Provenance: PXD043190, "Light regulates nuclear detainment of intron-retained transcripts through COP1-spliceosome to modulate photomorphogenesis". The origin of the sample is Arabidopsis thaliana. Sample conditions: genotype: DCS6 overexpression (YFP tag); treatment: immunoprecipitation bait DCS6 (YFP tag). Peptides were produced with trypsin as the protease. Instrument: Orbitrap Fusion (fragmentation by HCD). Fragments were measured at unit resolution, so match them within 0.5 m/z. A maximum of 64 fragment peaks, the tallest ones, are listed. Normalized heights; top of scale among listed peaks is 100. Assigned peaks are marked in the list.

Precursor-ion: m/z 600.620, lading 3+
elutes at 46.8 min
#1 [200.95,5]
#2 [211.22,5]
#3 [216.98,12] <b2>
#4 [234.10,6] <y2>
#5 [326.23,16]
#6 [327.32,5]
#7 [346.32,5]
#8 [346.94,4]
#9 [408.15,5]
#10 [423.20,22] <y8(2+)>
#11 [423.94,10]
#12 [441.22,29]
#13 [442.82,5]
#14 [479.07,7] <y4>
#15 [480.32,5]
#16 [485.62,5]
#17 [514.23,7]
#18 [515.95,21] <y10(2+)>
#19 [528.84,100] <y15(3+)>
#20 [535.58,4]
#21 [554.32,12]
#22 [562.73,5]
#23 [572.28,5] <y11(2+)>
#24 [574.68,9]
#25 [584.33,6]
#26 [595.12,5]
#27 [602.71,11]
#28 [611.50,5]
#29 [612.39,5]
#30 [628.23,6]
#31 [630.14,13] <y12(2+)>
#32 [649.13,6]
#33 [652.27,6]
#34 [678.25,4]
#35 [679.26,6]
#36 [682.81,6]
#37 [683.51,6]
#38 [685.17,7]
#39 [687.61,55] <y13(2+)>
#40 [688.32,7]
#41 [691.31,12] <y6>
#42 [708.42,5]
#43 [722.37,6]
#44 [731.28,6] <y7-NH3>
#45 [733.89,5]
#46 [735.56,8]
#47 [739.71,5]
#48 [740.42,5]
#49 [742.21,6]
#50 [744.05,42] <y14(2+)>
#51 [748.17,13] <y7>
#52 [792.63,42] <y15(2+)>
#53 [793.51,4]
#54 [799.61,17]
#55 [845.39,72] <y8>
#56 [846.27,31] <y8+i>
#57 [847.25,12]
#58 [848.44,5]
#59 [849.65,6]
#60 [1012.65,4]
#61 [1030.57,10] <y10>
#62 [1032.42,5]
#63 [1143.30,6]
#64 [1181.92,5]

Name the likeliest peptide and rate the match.
- TDPLDDIGKPGPDMNSK: firm, 99%

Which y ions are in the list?
y2, y4, y6, y7, y8, y10, y11, y12, y13, y14 and y15.

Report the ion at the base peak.
The ion y15(3+) gives the peak at m/z 528.84; it corresponds to the last 15 residues (PLDDIGKPGPDMNSK), charge 3+.